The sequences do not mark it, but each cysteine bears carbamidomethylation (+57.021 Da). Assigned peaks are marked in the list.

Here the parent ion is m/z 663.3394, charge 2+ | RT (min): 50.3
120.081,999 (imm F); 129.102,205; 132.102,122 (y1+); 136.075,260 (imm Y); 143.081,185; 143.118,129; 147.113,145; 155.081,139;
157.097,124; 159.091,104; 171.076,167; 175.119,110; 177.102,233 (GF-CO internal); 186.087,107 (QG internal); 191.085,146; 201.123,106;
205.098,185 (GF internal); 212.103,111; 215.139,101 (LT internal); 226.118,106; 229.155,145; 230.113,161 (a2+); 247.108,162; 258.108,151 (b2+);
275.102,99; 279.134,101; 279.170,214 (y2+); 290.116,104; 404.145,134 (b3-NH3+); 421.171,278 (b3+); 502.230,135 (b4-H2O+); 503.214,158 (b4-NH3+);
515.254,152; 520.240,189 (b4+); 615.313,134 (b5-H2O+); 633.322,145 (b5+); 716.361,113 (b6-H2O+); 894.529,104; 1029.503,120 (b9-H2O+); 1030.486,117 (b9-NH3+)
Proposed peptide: QEYVLTQQGFI, very high, 99%
PTMs: none
Molecular formula: C61H92N14O19
Calculated mass: 1324.6663 Da
Error: -1.6 ppm
Matched intensity: 61%
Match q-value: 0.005
Source protein: Protein-glutamine gamma-glutamyltransferase 2 (TGM2, P21980)
Peptide ends: one end was not made by the enzyme
Stretches of unproven order: Q1-E2, T6-G9

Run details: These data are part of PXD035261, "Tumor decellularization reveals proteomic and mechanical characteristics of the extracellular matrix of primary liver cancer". The sample was sourced from Homo sapiens. Cleavage enzyme: trypsin. Fragmentation was carried out by HCD, with Orbitrap Fusion Lumos as the instrument.